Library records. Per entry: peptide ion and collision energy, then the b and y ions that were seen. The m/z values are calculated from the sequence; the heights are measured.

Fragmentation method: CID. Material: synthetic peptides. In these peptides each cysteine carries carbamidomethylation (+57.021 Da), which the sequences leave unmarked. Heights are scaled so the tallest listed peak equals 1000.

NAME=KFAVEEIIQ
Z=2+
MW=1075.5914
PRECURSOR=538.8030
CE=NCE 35
  peak_mz     Abund Annotation
   260.16       166        y2
   276.17         7        b2
   347.21        18        b3
   373.24        29        y3
   409.23        20      b7²⁺
   446.28       155        b4
   465.77        46      b8²⁺
   502.29        91        y4
   575.32       101        b5
   631.33       113        y5
   704.36        64        b6
   730.40        27        y6
   801.44        16        y7
   817.45       368        b7
   930.53      1000        b8
   948.50         3        y8
END

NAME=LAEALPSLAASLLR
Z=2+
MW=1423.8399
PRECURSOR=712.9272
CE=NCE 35
  peak_mz     Abund Annotation
   288.20         6        y2
   314.17        23        b3
   372.24         1      y7²⁺
   385.21        87        b4
   401.29        12        y3
   464.28         7      y9²⁺
   488.32        41        y4
   498.29       328        b5
   520.83         5     y10²⁺
   556.35         2     y11²⁺
   559.36        35        y5
   595.34        11        b6
   620.87        37     y12²⁺
   630.39        53        y6
   656.39        15     y13²⁺
   682.38        15        b7
   743.48         9        y7
   795.46        31        b8
   830.51        18        y8
   866.50        29        b9
   927.56      1000        y9
   937.54        27       b10
  1024.57        13       b11
  1040.65        63       y10
  1111.68        33       y11
  1137.65         8       b12
  1240.73        10       y12
  1250.74        10       b13
  1311.76         1       y13
END

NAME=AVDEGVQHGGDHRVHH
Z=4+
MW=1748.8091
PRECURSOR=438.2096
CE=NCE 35
  peak_mz     Abund Annotation
   156.08         4        y1
   171.11        30        b2
   229.13         1      y5³⁺
   274.66         2      y4²⁺
   286.14         5        b3
   286.48         5      y7³⁺
   293.14         1        y2
   343.19       100      y5²⁺
   351.17         1      y9³⁺
   392.20         1        y3
   393.86         1     y10³⁺
   401.51         1     b12³⁺
   415.18         5        b4
   418.70         1      b8²⁺
   426.88         4     y11³⁺
   429.21         1      y7²⁺
   445.89        13     y12³⁺
   447.21         1      b9²⁺
   453.54         1     b13³⁺
   457.72         2      y8²⁺
   472.20         1        b5
   475.72         1     b10²⁺
   488.90        31     y13³⁺
   527.24      1000     y14³⁺
   532.25         8     b15³⁺
   533.23        62     b11²⁺
   548.31         2        y4
   560.26        25     y15³⁺
   571.27         1        b6
   590.28         6     y10²⁺
   601.76         1     b12²⁺
   668.32         6     y12²⁺
   685.36         1        y5
   699.33         1        b7
   790.36         1     y14²⁺
   836.39         1        b8
   914.43         1        y8
END

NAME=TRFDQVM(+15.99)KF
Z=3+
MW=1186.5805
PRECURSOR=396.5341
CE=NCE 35
  peak_mz     Abund Annotation
   166.09       278        y1
   203.12        10      b3²⁺
   221.11        32      y3²⁺
   258.16       188        b2
   260.63       148      b4²⁺
   270.65       176      y4²⁺
   294.18       137        y2
   324.66       460      b5²⁺
   334.68        75      y5²⁺
   374.19       549      b6²⁺
   392.19         7      y6²⁺
   405.22        34        b3
   441.22      1000        y3
   447.71        82      b7²⁺
   465.72       199      y7²⁺
   511.76       126      b8²⁺
   520.25       142        b4
   540.29       443        y4
   543.77        11      y8²⁺
   648.31       249        b5
   668.34        12        y5
   747.38        21        b6
   894.41         9        b7
END

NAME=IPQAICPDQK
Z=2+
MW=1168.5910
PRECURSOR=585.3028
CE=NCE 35
  peak_mz     Abund Annotation
   211.14        24        b2
   275.17       148        y2
   324.14         7      y5²⁺
   339.20        26        b3
   380.69         6      y6²⁺
   390.20         9        y3
   410.24        94        b4
   480.23        32      y8²⁺
   487.25       165        y4
   523.32       118        b5
   528.76      1000      y9²⁺
   647.28       194        y5
   683.35        94        b6
   760.37       137        y6
   780.41         3        b7
   831.40       188        y7
   895.43       380        b8
   959.46       139        y8
  1023.49        34        b9
  1056.51        18        y9
END

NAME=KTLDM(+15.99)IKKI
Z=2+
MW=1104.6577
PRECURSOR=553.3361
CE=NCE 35
  peak_mz     Abund Annotation
   230.15        18        b2
   260.20       195        y2
   343.23        15        b3
   382.22         4      y6²⁺
   388.29        52        y3
   423.74        35      b7²⁺
   438.76        15      y7²⁺
   458.26       261        b4
   487.79      1000      b8²⁺
   489.29       201      y8²⁺
   501.38        26        y4
   605.30        10        b5
   648.41       234        y5
   718.38        90        b6
   763.44        65        y6
   846.48       442        b7
   876.52        65        y7
   974.57         9        b8
   977.57       188        y8
END

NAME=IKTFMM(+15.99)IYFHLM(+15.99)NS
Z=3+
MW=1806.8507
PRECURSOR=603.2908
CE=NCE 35
  peak_mz     Abund Annotation
   172.12         2      b3²⁺
   220.09        59        y2
   242.19        64        b2
   309.14        11      y5²⁺
   311.18         9      b5²⁺
   343.23        44        b3
   367.13        20        y3
   384.69        54      b6²⁺
   441.23       237      b7²⁺
   464.21        85      y7²⁺
   480.21        39        y4
   490.30       106        b4
   520.75       102      y8²⁺
   522.77        85      b8²⁺
   594.26       536      y9²⁺
   596.30        30      b9²⁺
   617.27        40        y5
   621.34        16        b5
   664.83        83     b10²⁺
   721.37        82     b11²⁺
   733.32        23     y11²⁺
   764.34        76        y6
   768.38       122        b6
   783.84        29     y12²⁺
   794.89      1000     b12²⁺
   847.89        30     y13²⁺
   851.91       521     b13²⁺
   881.46        83        b7
   927.40       174        y7
  1040.49        14        y8
  1044.53        21        b8
  1187.52         1        y9
  1191.59         6        b9
END

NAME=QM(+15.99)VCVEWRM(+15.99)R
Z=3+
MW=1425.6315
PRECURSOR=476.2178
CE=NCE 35
  peak_mz     Abund Annotation
   161.58         1      y2²⁺
   175.12        19        y1
   239.63        16      y3²⁺
   276.10        24        b2
   322.15         9        y2
   375.17        45        b3
   478.26         1        y3
   526.74      1000      y7²⁺
   535.20         5        b4
   553.25        17      b8²⁺
   576.28       639      y8²⁺
   626.77        26      b9²⁺
   634.27         5        b5
   649.79        27      y9²⁺
   664.33        10        y4
   763.31        26        b6
   793.38         1        y5
  1151.54         1        y8
END

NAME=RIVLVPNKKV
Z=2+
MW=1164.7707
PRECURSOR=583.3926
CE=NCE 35
  peak_mz     Abund Annotation
   246.18       170        y2
   270.19         7        b2
   291.21         1      b5²⁺
   369.26        59        b3
   374.28        46        y3
   399.27        17      y7²⁺
   460.81        22      b8²⁺
   482.34       159        b4
   488.32        17        y4
   505.34        17      y9²⁺
   524.85      1000      b9²⁺
   585.37         1        y5
   678.47        10        b6
   684.44        20        y6
   792.51       120        b7
   797.52         9        y7
   896.59         6        y8
   920.60       527        b8
  1009.68        18        y9
  1048.70         1        b9
END

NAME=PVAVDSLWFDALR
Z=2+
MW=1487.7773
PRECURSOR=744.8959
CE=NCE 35
  peak_mz     Abund Annotation
   268.17       211        b3
   288.20        31        y2
   359.24       137        y3
   367.23       146        b4
   404.21         1      y6²⁺
   460.75         2      y7²⁺
   474.27       189        y4
   482.26       303        b5
   504.27         1      y8²⁺
   561.78         2      y9²⁺
   569.29        65        b6
   611.32         5     y10²⁺
   621.34       493        y5
   646.84        22     y11²⁺
   682.38       142        b7
   696.37        14     y12²⁺
   807.41      1000        y6
   868.46       130        b8
   920.50       241        y7
  1007.53       579        y8
  1015.52        64        b9
  1122.56       914        y9
  1130.55        99       b10
  1201.59        28       b11
  1221.63       342       y10
  1292.66       769       y11
  1314.67        38       b12
  1391.73        38       y12
END

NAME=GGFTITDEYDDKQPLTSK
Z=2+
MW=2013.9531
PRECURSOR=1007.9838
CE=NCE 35
  peak_mz     Abund Annotation
   335.19       161        y3
   363.17        70        b4
   448.28        93        y4
   476.25        57        b5
   545.33      1000        y5
   577.30        69        b6
   673.39       137        y6
   692.33        44        b7
   770.36       289     y13²⁺
   801.48       574        y7
   821.37        70        b8
   826.90       107     y14²⁺
   840.89        11     b15²⁺
   877.43       298     y15²⁺
   891.42        55     b16²⁺
   916.51       675        y8
   934.93        83     b17²⁺
   950.96        97     y16²⁺
   979.47        32     y17²⁺
   984.43       145        b9
  1031.54       413        y9
  1099.46       233       b10
  1194.60       445       y10
  1214.48       278       b11
  1323.64       491       y11
  1342.58       200       b12
  1438.67       445       y12
  1470.64       739       b13
  1539.72       706       y13
  1652.80       124       y14
  1680.78       128       b15
  1753.85        16       y15
  1781.82        81       b16
  1868.85        49       b17
END